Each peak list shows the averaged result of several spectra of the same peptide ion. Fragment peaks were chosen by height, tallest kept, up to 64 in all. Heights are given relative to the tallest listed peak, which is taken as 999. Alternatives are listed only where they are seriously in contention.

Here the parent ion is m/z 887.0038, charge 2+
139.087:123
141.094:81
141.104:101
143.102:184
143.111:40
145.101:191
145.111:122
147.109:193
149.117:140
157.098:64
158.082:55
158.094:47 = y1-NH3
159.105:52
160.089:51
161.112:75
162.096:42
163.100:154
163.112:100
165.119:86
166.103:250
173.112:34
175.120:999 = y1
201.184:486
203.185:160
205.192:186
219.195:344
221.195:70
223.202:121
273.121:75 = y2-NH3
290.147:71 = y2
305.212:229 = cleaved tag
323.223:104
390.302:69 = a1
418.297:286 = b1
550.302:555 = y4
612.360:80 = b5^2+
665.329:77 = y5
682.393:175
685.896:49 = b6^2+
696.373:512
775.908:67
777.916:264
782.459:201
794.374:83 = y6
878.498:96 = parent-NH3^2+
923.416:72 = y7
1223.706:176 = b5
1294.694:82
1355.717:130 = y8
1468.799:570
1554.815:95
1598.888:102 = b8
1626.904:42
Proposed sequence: [iTRAQ8plex]-IK[iTRAQ8plex]EEDFIDR 0.99
PTMs: an iTRAQ 8-plex tag on the N-terminus and an iTRAQ 8-plex tag on K2; Chemical formula: C65[13C]14H129N19[15N]2O24; Theoretical neutral mass: 1771.9930 Da; Explained intensity: 36%; Bond coverage: 8 of 8; Source protein: DNA gyrase subunit A (gyrA, P0AES4); Taxon: Escherichia coli

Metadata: This one is from Escherichia coli. The fragments were produced by HCD.